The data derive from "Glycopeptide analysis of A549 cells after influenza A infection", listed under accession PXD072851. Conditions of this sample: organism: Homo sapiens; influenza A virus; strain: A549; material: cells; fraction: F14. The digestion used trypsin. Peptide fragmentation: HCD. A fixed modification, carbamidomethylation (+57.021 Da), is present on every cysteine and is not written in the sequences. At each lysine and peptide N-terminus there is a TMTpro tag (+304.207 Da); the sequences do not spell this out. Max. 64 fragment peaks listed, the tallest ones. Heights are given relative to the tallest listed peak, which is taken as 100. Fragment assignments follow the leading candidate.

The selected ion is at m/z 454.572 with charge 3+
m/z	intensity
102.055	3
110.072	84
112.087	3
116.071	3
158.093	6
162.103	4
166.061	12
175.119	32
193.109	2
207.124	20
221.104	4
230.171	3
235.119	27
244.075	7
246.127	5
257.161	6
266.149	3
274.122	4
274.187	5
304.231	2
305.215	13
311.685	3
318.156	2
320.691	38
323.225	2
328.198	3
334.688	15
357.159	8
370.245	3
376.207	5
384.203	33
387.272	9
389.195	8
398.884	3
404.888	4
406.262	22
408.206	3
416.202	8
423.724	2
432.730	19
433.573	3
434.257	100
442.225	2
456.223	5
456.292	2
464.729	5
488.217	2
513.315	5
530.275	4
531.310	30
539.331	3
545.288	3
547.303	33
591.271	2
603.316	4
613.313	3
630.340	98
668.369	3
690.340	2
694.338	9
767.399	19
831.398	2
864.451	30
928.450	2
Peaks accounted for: y1 +R 175.119, y2 +V 274.187, y3 +L 387.272, y4 +C 547.303, y5 +M[Oxidation] 694.338, y6 +H 831.398, y6²⁺ 416.202, y7 +P 928.450, y7²⁺ 464.729, b1 +E 434.257, b2 +P 531.310, b3 +H 668.369, b3²⁺ 334.688, b4²⁺ +M[Oxidation] 408.206, b5²⁺ +C 488.217, y1-NH3 158.093, y2-NH3 257.161, y3-NH3 370.245, y4-NH3 530.275, y5-CH4SO 630.340, y6-CH4SO 767.399, y6-CH4SO²⁺ 384.203, y7-CH4SO 864.451, y7-CH4SO²⁺ 432.730, a1 406.262, int(PH-CO) 207.124, int(PH) 235.119, int(CL-CO) 246.127, int(CL) 274.122, Imm-E 102.055, Imm-H 110.072, Imm-R-NH3 112.087, tag ion 305.215
Candidates, best first:
* EPHM[Oxidation]CLVR	confident
Modifications: oxidation on M4; Explained intensity: 81%; Backbone bonds with an ion: 7 of 7; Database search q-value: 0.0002